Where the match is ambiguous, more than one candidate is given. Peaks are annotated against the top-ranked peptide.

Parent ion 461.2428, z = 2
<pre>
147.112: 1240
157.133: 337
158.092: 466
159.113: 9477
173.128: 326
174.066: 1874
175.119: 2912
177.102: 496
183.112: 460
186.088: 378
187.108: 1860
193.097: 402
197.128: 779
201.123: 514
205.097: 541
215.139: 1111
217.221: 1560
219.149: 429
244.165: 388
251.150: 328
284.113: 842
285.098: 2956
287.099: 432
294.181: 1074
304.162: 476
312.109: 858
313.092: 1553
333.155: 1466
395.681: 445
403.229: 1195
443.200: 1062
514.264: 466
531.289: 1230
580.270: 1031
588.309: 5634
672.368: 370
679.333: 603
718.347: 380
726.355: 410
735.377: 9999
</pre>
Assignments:
ion	m/z
y1	175.119
y2	304.162
y3	403.229
y4	531.289
y5	588.309
y6	735.377
b2	187.108
y1-17	158.092
y4-17	514.264
y6-17	718.347
a2	159.113
int FG-28	177.102
int GQ	186.088
int FG	205.097
int FGQ	333.155
Putative peptide: SVFGQVER
How sure: secure, 99%
Mods: none | Mass error: -0.6 ppm | Share of listed intensity explained: 63% | Protein match: Non-POU domain-containing octamer-binding protein (NONO, Q15233) | Cleavage: one end was not made by the enzyme

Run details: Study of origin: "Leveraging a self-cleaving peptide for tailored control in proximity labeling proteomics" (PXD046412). Source organism: Homo sapiens. The digesting enzyme was trypsin. The spectra were recorded on Q Exactive HF. The peak lists were processed by MaxQuant, which moves fragments of known charge to their 1+ m/z.